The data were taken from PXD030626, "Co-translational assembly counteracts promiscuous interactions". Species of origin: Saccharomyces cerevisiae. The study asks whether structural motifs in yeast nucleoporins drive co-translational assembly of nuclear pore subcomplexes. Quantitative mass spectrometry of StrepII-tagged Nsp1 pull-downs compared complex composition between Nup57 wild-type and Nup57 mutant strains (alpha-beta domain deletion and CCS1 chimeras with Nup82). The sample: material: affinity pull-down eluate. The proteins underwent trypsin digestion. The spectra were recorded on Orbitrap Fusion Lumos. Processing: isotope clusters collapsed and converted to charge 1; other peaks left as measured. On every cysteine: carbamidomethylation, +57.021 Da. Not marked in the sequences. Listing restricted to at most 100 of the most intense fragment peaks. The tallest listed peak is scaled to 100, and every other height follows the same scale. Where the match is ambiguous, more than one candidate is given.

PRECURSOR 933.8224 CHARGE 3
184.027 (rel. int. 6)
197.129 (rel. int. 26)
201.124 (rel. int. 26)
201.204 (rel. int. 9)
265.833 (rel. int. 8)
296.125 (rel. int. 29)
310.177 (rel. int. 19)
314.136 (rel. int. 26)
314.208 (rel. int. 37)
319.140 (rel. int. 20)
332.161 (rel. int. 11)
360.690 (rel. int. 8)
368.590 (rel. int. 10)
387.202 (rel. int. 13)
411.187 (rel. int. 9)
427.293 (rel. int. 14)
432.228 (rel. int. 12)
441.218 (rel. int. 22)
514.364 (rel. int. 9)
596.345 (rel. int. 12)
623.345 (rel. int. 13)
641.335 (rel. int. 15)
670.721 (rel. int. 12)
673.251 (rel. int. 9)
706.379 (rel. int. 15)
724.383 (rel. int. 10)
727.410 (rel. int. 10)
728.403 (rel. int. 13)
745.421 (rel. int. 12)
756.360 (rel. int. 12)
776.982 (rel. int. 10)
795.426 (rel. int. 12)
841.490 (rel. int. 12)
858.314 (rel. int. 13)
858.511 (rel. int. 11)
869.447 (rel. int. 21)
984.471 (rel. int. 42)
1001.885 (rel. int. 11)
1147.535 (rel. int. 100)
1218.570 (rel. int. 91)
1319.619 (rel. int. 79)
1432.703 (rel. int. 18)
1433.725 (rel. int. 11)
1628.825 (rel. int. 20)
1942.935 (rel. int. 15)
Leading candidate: SIILNGFIPSEPVLTAYDLDSIMYK 99%
PTMs: none
Molecular formula: C130H203N27O39S
Precursor error: +0.1 ppm
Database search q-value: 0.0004
Source protein: 5'-3' exoribonuclease 2 (RAT1, Q02792)
Protein positions: 859-883
Measured neutral mass: 2798.445 Da
Ion assignments:
1147.535	y9
1218.570	y10
1319.619	y11
984.471	y8
314.208	b3
296.125	internal PSE-H2O
314.136	internal PSE
197.129	internal PV
201.124	b2
441.218	y3
869.447	y7
1628.825	y14
319.140	internal NGF
310.177	y2
1432.703	y12
641.335	y5
427.293	b4
728.403	b7-NH3
756.360	y6
745.421	b7
432.228	internal LNGF
841.490	b8-NH3
858.511	b8
727.410	b7-H2O
411.187	internal PSEP